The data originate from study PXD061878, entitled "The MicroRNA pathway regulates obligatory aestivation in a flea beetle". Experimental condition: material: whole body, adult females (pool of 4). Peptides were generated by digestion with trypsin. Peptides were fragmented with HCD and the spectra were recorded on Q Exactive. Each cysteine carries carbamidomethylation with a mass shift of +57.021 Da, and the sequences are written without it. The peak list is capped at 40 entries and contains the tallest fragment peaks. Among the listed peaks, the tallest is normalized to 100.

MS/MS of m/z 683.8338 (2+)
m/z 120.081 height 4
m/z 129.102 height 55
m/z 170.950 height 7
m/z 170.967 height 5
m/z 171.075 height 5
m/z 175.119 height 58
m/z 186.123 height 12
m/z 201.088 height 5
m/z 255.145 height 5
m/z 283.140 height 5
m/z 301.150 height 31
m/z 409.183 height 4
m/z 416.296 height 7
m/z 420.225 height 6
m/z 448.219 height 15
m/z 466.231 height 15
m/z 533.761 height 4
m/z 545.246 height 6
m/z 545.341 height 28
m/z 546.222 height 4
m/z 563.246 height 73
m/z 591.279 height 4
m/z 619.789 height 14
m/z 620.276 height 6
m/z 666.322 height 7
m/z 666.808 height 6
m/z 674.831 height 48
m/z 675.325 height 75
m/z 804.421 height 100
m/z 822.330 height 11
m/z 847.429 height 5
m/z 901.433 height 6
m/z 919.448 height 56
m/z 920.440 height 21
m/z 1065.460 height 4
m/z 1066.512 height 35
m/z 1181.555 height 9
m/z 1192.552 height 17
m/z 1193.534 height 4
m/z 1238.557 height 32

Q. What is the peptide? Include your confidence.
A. KGDFN[Deamidated]GSDEIKR (confidence 0.99)

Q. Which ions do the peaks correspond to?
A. y7 at 804.421, p-NH3^2 at 675.325, b5 at 563.246, y1 at 175.119, y8 at 919.448, p-H2O^2 at 674.831, y9 at 1066.512, y11 at 1238.557, b3 at 301.150, y4 at 545.341, b11 at 1192.552, b4 at 448.219, y11^2 at 619.789, b2 at 186.123, b8 at 822.330, y10 at 1181.555, y3 at 416.296, b6 at 620.276, y8-H2O at 901.433, a4 at 420.225, b5-H2O at 545.246, b3-H2O at 283.140, y9^2 at 533.761, Imm-F at 120.081, y10^2 at 591.279, b5-NH3 at 546.222

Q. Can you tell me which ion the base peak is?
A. At m/z 804.421 the ion is y7, which denotes the last 7 residues (GSDEIKR), charge 1+.

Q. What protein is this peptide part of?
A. Uncharacterized protein (PSYICH_LOCUS7881, A0A9P0G9J8), residues 54 to 65.

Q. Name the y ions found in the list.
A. y1, y3, y4, y7, y8, y9, y10 and y11.

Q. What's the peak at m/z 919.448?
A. m/z 919.448 corresponds to y8, i.e. the last 8 residues (NGSDEIKR), charge 1+.